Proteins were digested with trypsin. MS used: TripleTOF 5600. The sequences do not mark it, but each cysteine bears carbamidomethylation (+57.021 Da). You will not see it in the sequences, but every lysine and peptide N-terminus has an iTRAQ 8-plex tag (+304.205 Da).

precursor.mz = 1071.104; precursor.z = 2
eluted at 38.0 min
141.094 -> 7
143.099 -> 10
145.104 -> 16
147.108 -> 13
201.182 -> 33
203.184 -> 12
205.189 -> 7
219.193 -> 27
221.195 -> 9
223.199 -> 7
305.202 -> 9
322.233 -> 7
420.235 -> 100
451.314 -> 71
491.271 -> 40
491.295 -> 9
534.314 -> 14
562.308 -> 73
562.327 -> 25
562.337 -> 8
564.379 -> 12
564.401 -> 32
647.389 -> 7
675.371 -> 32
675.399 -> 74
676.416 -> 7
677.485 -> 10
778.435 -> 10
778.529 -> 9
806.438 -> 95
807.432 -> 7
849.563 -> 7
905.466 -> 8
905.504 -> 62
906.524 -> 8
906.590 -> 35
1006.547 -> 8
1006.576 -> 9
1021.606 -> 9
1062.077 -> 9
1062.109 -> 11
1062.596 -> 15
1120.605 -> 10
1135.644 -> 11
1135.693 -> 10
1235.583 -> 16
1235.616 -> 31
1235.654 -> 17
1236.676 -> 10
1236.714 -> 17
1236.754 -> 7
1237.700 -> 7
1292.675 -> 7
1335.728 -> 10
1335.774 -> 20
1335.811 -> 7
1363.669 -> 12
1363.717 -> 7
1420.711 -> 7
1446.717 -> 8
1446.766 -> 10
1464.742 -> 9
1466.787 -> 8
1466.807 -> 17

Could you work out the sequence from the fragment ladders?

Precursor m/z 1071.104, charge 2+, neutral mass 2140.193 Da.

y series, C-terminal end first, starting from the mass of water plus a proton (19.018):
y1 451.314: +432.296 = K(+304.21)
y2 564.401: +113.087 = L/I
y3 677.485: +113.084 = L/I
y4 778.529: +101.044 = T
y5 849.563: +71.034 = A
y6 906.590: +57.027 = G
y7 1021.606: +115.016 = D
y8 1135.644: +114.038 = N
y10 1335.774: +200.130 = possibly L/I + S, or T + V (order not shown)
y11 1466.807: +131.033 = M
Delta mass, final y ion to intact peptide (MH+): 674.39 = an unread stretch

With a proton (1.007) as the starting point, the b ladder from the N-terminus reads:
b1 420.235: +419.228 = D with the terminal +304.21
b2 491.271: +71.036 = A
b3 562.308: +71.037 = A
b4 675.399: +113.091 = L/I
b5 806.438: +131.039 = M
b6 905.504: +99.066 = V
b7 1006.547: +101.043 = T
b8 1120.605: +114.058 = N
b9 1235.616: +115.011 = D
b 1363.669: +128.053 = possibly Q, or A + G (order not shown)

DAALMVTNDGATILK is the matched peptide, and its calculated mass is 2140.202 Da. These steps cannot tell L from I.

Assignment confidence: near certain
Labelled peaks: 420.235 is b1, 451.314 is y1, 491.271 is b2, 534.314 is a3, 562.308 is b3, 564.401 is y2, 675.399 is b4, 677.485 is y3, 778.435 is a5, 778.529 is y4, 806.438 is b5, 849.563 is y5, 905.504 is b6, 906.590 is y6, 1006.547 is b7, 1021.606 is y7, 1062.109 is prec-H2O(2+), 1062.596 is prec-NH3(2+), 1120.605 is b8, 1135.644 is y8, 1235.616 is b9, 1236.714 is y9, 1335.774 is y10, 1363.669 is b11, 1446.717 is b12-H2O, 1464.742 is b12, 1466.807 is y11